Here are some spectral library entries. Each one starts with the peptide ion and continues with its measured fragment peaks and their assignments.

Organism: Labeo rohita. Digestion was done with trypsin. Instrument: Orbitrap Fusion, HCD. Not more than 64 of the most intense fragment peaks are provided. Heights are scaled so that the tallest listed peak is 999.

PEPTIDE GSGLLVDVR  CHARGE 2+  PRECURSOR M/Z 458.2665
117.06 61 a2
120.08 199
127.05 63 b2-H2O
129.10 226
130.06 49
130.08 60
136.07 64
139.05 37
143.12 190 internal GL-CO
145.06 79 b2
146.66 183
146.68 41
147.11 80
157.13 48
158.09 52 y1-NH3
159.08 36
159.09 122
159.11 37
171.11 123 internal GL
173.46 76
173.48 137
175.12 206 y1
184.07 282 b3-H2O
185.13 45
185.16 66 internal LV-CO
187.11 35
199.18 343 internal LL-CO
201.12 55
202.08 42 b3
213.12 32
213.16 44 internal LV
227.17 98 internal LL
233.16 31
243.13 31
257.16 50 y2-NH3
258.14 62 internal SGL
262.15 87
269.16 93
270.14 52
273.13 75
274.19 999 y2
276.15 40
284.20 35 internal GLL
287.17 260 a4
288.19 48
297.15 59 b4-H2O
315.16 78 b4
389.21 186 y3
400.25 72
449.26 35
488.28 432 y4
499.30 43
504.27 135
601.36 666 y5
603.33 90
617.34 115
643.34 31
644.37 44
690.37 549
714.44 50 y6
715.46 45
759.38 39
771.47 157 y7
803.46 157
Confidence: 99%

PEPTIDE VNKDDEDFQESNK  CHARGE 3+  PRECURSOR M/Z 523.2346
101.07 115 Imm-Q
102.05 85 Imm-E
104.60 58
108.93 68
110.07 96
113.83 71
120.07 86
120.08 946 Imm-F
129.10 954 y1-H2O
132.09 85
147.11 305 y1
149.04 298
150.04 143
151.04 250
156.89 97
173.48 816
175.12 145
204.03 95
209.09 103
223.75 99
226.12 297
228.13 140
235.11 129
250.12 143
282.05 186
283.05 446
285.92 92
299.06 222
300.06 367
301.06 999
303.05 414
342.22 94
347.97 178
348.19 315 y3
348.97 166
361.02 185
408.67 121 b7++
409.20 299
417.03 251
418.03 376
419.03 440
420.03 114
459.21 237 y4-H2O
477.23 470 y4
482.25 130
484.17 118
508.16 220
571.14 141
588.26 427 y5-NH3
603.22 201
605.29 310 y5
655.37 330
717.29 163
718.27 135
752.35 224 y6
788.39 129
816.34 409 b7
817.38 372
819.39 135
867.38 156 y7
1274.34 121
1544.91 130
Confidence: 99%